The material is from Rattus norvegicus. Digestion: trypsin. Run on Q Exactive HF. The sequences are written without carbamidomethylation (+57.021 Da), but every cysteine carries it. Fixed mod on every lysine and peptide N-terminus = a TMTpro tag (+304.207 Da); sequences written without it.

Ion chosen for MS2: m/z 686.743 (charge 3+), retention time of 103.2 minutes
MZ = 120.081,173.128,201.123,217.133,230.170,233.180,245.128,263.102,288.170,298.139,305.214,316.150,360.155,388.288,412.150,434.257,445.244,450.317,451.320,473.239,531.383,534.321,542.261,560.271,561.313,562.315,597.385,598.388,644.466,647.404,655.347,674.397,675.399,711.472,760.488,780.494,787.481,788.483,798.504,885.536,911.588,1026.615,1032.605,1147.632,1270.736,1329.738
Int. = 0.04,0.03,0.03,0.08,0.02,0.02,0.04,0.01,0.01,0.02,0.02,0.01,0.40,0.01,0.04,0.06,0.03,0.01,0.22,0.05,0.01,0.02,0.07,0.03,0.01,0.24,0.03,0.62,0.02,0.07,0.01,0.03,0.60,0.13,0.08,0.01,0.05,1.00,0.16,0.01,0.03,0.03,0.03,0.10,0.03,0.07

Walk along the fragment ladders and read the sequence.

The precursor ion (m/z 686.743, charge 3+) has a neutral mass of 2057.207 Da.

y ions, from the C-terminus, starting at water plus a proton (19.018):
y1 451.320: +432.302 = K(+304.21)
y2 598.388: +147.068 = F
y3 711.472: +113.084 = L/I
y4 798.504: +87.032 = S
y5 911.588: +113.084 = L/I
y6 1026.615: +115.027 = D
y8 1270.736: +244.121 = a gap consistent with F + P, or L/I + M
From the end of the y ladder to the whole peptide (MH+): 787.48 = an unresolved gap

Starting from a proton (1.007), the b series reads from the N-terminus:
b1 434.257: +433.250 = E with the terminal +304.21
b2 562.315: +128.058 = Q
b3 675.399: +113.084 = L/I
b4 788.483: +113.084 = L/I
b5 885.536: +97.053 = P
b6 1032.605: +147.069 = F
b7 1147.632: +115.027 = D

EQLLPFDLSIFK matches; calculated mass 2057.206 Da. The steps do not tell L from I, so the letters chosen there are not shown by the ladders.

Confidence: 99%
Annotation:
ion	m/z
imm. F	120.081
internal LS-CO	173.128
internal LS	201.123
internal PF-CO	217.133
internal PF	245.128
internal FD	263.102
internal DLS-H2O	298.139
tag ion	305.214
internal DLS	316.150
internal PFD	360.155
b1+	434.257
y1+	451.320
internal LPFD	473.239
a2+	534.321
internal PFDLS	560.271
b2+	562.315
y2+	598.388
a3+	647.404
b3+	675.399
y3+	711.472
a4+	760.488
y4-H2O+	780.494
b4+	788.483
y4+	798.504
b5+	885.536
y5+	911.588
y6+	1026.615
b6+	1032.605
b7+	1147.632
y8+	1270.736
b9-H2O+	1329.738